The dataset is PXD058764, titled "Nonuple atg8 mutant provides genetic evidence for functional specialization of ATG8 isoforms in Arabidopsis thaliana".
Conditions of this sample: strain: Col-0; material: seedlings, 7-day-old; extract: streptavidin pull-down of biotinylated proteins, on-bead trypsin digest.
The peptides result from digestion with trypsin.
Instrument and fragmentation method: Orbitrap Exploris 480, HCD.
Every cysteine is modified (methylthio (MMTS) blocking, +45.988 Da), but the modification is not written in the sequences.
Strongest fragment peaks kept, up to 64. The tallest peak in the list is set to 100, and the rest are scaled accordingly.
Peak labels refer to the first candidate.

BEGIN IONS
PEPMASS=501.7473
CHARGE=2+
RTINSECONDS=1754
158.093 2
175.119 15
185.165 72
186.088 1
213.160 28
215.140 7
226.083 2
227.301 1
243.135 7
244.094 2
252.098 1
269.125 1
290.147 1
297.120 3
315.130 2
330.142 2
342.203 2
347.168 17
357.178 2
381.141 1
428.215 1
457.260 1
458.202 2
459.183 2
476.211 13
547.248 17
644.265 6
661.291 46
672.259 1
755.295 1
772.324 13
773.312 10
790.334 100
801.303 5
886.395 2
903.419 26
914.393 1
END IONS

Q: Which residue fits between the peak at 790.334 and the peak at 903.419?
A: The separation is 113.085, consistent with leucine or isoleucine (L/I) at residue mass 113.084.

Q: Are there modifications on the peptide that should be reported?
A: Yes. On the peptide: formylation on S8.

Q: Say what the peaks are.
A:
ion	m/z
y1	175.119
y2	290.147
y3	347.168
y4	476.211
y5	547.248
y6	661.291
y7	790.334
y8	903.419
b2	213.160
b3	342.203
y1-NH3	158.093
y3-NH3	330.142
y4-H2O	458.202
y4-NH3	459.183
y6-NH3	644.265
y7-H2O	772.324
y7-NH3	773.312
y8-NH3	886.395
a2	185.165
NA internal	186.088
IE-CO internal	215.140
EN-H2O internal	226.083
IE internal	243.135
EN internal	244.094
ENA-H2O internal	297.120
ENA internal	315.130
IEN internal	357.178
IENA internal	428.215

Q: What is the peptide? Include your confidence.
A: VIENAEGS(fo)R
Confidence: high, 90%